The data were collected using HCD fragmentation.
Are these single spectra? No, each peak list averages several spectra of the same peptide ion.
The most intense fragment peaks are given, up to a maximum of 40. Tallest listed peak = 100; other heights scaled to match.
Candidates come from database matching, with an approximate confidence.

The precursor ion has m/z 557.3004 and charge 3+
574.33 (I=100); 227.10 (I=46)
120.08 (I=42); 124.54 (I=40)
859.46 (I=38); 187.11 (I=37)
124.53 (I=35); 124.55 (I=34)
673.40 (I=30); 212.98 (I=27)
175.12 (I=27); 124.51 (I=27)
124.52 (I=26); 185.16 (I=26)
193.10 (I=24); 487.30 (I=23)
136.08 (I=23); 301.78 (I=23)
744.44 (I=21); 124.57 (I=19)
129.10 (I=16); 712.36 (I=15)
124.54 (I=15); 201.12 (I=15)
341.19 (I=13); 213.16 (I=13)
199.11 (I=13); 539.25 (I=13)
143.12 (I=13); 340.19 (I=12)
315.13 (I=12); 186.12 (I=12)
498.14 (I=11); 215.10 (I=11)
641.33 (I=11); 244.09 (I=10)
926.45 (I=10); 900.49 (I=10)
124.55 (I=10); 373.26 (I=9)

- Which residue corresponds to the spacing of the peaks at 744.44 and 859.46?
  The interval measures 115.02 and matches aspartate (D), residue mass 115.03.

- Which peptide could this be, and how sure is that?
  1) VIGQNEAVDAVSNAIR[+14.0157] | 99%

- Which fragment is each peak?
  * 574.33 = y5
* 859.46 = y8
* 673.40 = y6
* 185.16 = a2
* 487.30 = y4
* 744.44 = y7
* 712.36 = b7
* 213.16 = b2
* 315.13 = internal-NEA
* 641.33 = b6
* 926.45 = b9
* 373.26 = y3

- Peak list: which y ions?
  y3, y4, y5, y6, y7 and y8.